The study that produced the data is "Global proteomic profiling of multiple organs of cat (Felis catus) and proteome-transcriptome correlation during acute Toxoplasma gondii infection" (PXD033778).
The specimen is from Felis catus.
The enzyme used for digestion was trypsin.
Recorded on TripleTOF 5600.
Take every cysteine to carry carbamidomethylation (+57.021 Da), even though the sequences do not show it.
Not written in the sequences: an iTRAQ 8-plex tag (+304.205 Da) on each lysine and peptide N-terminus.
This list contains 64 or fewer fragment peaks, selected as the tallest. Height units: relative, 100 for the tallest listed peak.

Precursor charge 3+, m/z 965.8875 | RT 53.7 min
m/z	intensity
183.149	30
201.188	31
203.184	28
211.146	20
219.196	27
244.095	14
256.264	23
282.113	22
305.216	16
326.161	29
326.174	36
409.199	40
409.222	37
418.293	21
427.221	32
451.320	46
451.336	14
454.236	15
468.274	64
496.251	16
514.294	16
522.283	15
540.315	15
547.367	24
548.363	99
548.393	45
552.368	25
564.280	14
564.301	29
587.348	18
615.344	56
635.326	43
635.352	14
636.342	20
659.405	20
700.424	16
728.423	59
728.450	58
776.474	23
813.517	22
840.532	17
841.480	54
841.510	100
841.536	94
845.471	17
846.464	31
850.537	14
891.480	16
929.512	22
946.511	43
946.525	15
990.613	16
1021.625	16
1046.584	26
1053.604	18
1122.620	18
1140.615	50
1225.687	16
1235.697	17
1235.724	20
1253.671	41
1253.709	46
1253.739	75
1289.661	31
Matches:
- YFILPDSLPLDTLLVDVEPK, 99%
Modifications: only the fixed ones
Chemical formula: C123[13C]14H219N27[15N]2O38
Error: -3.4 ppm
Intensity explained: 34%
Organism: Felis catus
Order not fixed by the main ion series: P5-D6, P9-D11, T12-D16, V17-E18
Matched peaks: 451.32 -> y(1) | 468.27 -> b(1) | 548.36 -> y(2) | 587.35 -> a(2) | 615.34 -> b(2) | 659.41 -> y(9)++ | 700.42 -> a(3) | 728.42 -> b(3) | 776.47 -> y(4) | 813.52 -> a(4) | 841.51 -> b(4) | 1053.60 -> b(6) | 1122.62 -> b(7)-H2O | 1140.62 -> b(7) | 1235.70 -> b(8)-H2O | 1253.71 -> b(8)